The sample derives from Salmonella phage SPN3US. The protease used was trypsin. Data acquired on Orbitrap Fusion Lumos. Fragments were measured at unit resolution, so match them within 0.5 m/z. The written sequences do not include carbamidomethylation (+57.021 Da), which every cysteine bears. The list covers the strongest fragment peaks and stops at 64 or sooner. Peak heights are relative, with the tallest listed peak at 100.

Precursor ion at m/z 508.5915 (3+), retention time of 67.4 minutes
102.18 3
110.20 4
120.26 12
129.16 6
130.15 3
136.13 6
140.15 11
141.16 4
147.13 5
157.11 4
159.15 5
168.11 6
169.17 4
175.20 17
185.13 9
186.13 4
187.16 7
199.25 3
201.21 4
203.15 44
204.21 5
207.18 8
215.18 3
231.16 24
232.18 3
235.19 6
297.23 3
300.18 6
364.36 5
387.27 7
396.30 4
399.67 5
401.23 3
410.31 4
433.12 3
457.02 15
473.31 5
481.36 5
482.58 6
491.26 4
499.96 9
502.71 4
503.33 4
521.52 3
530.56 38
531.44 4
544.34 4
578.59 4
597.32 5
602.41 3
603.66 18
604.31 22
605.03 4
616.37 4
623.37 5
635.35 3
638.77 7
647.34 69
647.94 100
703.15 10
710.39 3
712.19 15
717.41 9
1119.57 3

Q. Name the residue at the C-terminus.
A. That is arginine (R).

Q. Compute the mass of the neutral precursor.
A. From (m/z − 1.00728) × 3 we get 1522.753 Da.

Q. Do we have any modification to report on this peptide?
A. No modifications to list.

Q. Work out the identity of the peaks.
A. y1 +R = 175.20; y3 +PD = 387.27; y8(2+) = 457.02; y9(2+) +F = 530.56; y10(2+) +F = 604.31; y11(2+) +S = 647.34; y12(2+) +E = 712.19; b2 +TE = 231.16; b9(2+) = 491.26; y5-NH3 = 597.32; y12-H2O(2+) = 703.15; b3-H2O = 300.18; b10-H2O = 1119.57; a2 = 203.15; imm. F = 120.26

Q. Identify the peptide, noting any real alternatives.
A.
- TESFFNALARPDR: 0.99

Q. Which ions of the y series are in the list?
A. y1, y3, y8, y9, y10, y11 and y12.